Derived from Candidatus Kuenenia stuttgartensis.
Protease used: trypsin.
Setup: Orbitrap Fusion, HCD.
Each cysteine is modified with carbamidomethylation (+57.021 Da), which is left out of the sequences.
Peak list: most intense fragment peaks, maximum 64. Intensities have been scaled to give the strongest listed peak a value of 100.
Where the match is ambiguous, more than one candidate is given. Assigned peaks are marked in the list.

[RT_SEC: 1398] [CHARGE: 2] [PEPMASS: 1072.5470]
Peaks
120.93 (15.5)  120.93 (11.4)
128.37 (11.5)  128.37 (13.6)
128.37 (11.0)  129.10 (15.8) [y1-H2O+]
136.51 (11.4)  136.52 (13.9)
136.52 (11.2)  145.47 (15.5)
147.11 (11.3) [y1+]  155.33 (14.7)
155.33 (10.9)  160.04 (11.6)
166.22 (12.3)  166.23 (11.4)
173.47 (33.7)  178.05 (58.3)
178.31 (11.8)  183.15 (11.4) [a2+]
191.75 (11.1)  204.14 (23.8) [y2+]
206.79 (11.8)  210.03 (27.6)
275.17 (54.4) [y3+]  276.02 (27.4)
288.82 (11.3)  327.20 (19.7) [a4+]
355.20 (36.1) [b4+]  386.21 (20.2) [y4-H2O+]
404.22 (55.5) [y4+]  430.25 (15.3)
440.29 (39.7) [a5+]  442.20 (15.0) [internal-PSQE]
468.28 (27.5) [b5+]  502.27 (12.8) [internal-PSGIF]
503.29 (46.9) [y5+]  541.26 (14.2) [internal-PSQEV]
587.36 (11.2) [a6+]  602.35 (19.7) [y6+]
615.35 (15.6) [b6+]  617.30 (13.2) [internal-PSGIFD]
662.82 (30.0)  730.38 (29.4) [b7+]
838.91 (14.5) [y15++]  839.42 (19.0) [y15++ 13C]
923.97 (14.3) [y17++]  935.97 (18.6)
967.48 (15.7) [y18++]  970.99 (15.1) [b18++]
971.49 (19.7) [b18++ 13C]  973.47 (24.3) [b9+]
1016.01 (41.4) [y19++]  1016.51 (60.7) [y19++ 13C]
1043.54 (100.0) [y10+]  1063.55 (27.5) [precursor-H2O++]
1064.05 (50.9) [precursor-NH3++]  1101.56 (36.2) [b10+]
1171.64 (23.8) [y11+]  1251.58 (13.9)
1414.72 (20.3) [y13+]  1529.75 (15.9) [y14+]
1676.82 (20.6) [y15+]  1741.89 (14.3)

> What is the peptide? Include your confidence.
LPSGIFDNEKPSQEVVEAGK
P(correct): 0.99

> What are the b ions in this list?
b4, b5, b6, b7, b9, b10 and b18.

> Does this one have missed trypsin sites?
No, none.

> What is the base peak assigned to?
mz=1043.54; ion=y10+; description=the last 10 residues (PSQEVVEAGK), charge 1+

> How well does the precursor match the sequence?
Expected m/z 1072.5471; deviation -0.1 ppm.